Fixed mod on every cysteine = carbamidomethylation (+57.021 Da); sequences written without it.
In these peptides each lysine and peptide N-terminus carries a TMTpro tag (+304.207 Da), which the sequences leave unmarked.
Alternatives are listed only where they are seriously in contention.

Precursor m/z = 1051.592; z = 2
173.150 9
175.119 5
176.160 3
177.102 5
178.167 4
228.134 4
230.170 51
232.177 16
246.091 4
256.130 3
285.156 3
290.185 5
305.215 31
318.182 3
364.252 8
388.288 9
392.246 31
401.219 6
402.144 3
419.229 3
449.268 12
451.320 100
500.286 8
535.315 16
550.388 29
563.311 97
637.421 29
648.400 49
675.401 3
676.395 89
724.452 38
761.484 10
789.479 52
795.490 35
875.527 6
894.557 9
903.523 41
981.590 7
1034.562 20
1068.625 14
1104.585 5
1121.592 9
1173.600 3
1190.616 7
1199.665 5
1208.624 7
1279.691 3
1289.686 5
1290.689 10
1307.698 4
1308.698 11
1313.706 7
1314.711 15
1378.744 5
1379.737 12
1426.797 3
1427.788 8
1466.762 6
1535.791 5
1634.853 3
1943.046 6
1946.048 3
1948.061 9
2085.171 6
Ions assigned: 451.320 is y1; 563.311 is b3; 676.395 is b4; 789.479 is b5; 648.400 is a4; 903.523 is b6; 724.452 is y4; 795.490 is y5; 305.215 is intact tag; 392.246 is b1; 637.421 is y3; 550.388 is y2; 1034.562 is b7; 535.315 is a3; 1068.625 is y8; 449.268 is b2; 761.484 is a5; 1121.592 is b8; 894.557 is y6; 364.252 is a1; 1208.624 is b9; 981.590 is y7; 1313.706 is y10; 1190.616 is b9-H2O; 875.527 is a6; 1378.744 is b11; 1289.686 is b10-H2O; 1199.665 is y9; 1307.698 is b10; 228.134 is internal NI; 246.091 is internal NM; 1426.797 is y11; 285.156 is internal GNI; 1634.853 is b14-NH3
Best candidate: SGNIINMSSVASSVK
Assignment confidence: 99%
Modifications: only the fixed ones
Monoisotopic mass: 2101.1698 Da
Cleavages seen: 14 of 14
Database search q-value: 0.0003
Protein: Dehydrogenase/reductase SDR family member 6 (BDH2, Q9BUT1)
Location: 125-139
Precursor neutral mass: 2101.169 Da
Order taken from the database: none

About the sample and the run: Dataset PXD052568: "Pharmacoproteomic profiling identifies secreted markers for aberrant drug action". Sample source (organism): Homo sapiens. The sample: strain: HepaRG. The proteins had been digested by trypsin.